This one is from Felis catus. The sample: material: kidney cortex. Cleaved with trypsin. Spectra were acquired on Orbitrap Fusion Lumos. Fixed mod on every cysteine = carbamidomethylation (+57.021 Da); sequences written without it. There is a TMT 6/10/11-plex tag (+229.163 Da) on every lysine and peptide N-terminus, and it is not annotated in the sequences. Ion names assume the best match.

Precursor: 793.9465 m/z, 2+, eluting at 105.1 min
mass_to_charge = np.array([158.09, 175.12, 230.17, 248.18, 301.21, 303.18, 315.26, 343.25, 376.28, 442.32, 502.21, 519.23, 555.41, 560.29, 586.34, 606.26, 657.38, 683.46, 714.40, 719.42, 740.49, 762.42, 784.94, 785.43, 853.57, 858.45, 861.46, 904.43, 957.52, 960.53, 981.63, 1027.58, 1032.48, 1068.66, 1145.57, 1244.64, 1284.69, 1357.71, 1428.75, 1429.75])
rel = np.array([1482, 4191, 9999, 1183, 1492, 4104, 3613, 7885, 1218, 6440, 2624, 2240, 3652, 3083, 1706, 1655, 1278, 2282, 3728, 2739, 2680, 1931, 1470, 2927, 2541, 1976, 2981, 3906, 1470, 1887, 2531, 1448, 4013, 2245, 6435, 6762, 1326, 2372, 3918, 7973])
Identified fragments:
mz,ion
175.12,y1 +R
519.23,y4 +PSC
606.26,y5 +S
904.43,y8 +GLQ
1032.48,y9 +Q
1145.57,y10 +L
1244.64,y11 +V
343.25,b1 +L
442.32,b2 +V
555.41,b3 +L
683.46,b4 +Q
740.49,b5 +G
853.57,b6 +L
981.63,b7 +Q
1068.66,b8 +S
158.09,y1-NH3
502.21,y4-NH3
315.26,a1
784.94,p-H2O²⁺
785.43,p-NH3²⁺
230.17,cleaved tag
Candidates, best first: {"LVLQGLQSPSCR": "firm"}
Modified residues: only the fixed ones | Molecular formula: C65[13C]4H120N19[15N]O20S | Matched intensity: 63% | Backbone bonds with an ion: 9 of 11 | From protein: Ribonuclease inhibitor (RNH1, A0ABI7W5Q9) | Residues: 113-124 | Stretches of unproven order: P9-C11